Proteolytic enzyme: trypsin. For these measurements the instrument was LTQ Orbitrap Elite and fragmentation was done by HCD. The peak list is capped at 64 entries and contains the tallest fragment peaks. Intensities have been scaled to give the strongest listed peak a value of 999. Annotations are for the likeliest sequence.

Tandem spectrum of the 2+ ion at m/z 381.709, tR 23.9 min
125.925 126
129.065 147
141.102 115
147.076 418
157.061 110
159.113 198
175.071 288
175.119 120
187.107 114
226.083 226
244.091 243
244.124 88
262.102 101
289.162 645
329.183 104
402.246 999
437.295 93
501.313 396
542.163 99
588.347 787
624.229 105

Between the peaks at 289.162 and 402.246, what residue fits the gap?
Gap of 113.084 observed, consistent with residue mass 113.084 for leucine or isoleucine (L/I).

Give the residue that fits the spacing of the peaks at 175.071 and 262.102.
That is a gap of 87.031, so it matches serine (S) (residue mass 87.032).

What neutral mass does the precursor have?
It is 761.403 Da, since (m/z − 1.00728) × 2 gives that value.

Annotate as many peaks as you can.
| m/z | ion |
|---|---|
| 175.119 | y1+ |
| 289.162 | y3+ |
| 402.246 | y4+ |
| 501.313 | y5+ |
| 588.347 | y6+ |
| 175.071 | b2+ |
| 262.102 | b3+ |
| 329.183 | y7-H2O++ |
| 157.061 | b2-H2O+ |
| 244.091 | b3-H2O+ |
| 147.076 | a2+ |
| 159.113 | internal SV-CO |
| 187.107 | internal SV |

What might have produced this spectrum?
SSSVLGGR (99%)

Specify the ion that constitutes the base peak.
Ion: y4+. m/z: 402.246. Corresponds to the last 4 residues (LGGR), charge 1+.

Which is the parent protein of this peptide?
RAS guanyl-releasing protein 2 (RASGRP2, Q7LDG7), residues 487 to 494.

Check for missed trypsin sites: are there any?
Missed sites: 0.

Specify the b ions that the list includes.
b2 and b3.